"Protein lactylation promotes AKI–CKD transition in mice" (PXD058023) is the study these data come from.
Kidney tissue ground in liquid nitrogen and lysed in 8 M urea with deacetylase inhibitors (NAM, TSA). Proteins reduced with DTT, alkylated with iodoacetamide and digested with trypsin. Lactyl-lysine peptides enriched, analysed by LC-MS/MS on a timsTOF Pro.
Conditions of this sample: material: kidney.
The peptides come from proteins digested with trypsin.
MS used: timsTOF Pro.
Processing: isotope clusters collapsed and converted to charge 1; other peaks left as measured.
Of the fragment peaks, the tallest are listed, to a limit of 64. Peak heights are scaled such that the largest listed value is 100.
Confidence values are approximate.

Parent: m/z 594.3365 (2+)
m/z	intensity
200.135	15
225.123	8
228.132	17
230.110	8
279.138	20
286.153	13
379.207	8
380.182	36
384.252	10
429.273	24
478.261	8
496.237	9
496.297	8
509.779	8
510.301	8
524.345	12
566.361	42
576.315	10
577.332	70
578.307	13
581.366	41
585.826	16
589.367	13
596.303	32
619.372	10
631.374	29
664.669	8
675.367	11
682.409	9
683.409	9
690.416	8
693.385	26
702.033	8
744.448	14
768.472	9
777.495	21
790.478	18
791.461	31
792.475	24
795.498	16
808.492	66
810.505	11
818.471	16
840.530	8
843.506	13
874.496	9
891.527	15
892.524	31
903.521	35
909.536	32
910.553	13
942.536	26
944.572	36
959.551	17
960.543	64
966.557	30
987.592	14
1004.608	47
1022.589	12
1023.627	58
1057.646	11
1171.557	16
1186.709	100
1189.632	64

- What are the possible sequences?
  NIGPLVK[hydroxyisobutyryl]TIM[Oxidation]
How sure: very likely

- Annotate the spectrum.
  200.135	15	?
225.123	8	?
228.132	17	b2
230.110	8	?
279.138	20	y2
286.153	13	?
379.207	8	?
380.182	36	y3
384.252	10	?
429.273	24	internal-K[hydroxyisobutyryl]TI
478.261	8	b5-17
496.237	9	?
496.297	8	?
509.779	8	?
510.301	8	?
524.345	12	internal-PLVK[hydroxyisobutyryl]
566.361	42	?
576.315	10	y4-18
577.332	70	b6-17
578.307	13	?
581.366	41	?
585.826	16	parent-17^2+
589.367	13	?
596.303	32	?
619.372	10	?
631.374	29	?
664.669	8	?
675.367	11	y5-18
682.409	9	?
683.409	9	?
690.416	8	?
693.385	26	y5
702.033	8	?
744.448	14	?
768.472	9	?
777.495	21	?
790.478	18	b7-18
791.461	31	b7-17
792.475	24	?
795.498	16	?
808.492	66	b7
810.505	11	?
818.471	16	?
840.530	8	?
843.506	13	?
874.496	9	?
891.527	15	b8-18
892.524	31	b8-17
903.521	35	y7
909.536	32	b8
910.553	13	?
942.536	26	y8-18
944.572	36	?
959.551	17	?
960.543	64	y8
966.557	30	?
987.592	14	?
1004.608	47	b9-18
1022.589	12	?
1023.627	58	?
1057.646	11	?
1171.557	16	?
1186.709	100	?
1189.632	64	?

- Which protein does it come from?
  NADH-ubiquinone oxidoreductase 75 kDa subunit, mitochondrial (Ndufs1, Q91VD9), residues 164 to 173.

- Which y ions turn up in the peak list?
  y2, y3, y5, y7 and y8.

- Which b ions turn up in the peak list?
  b2, b7 and b8.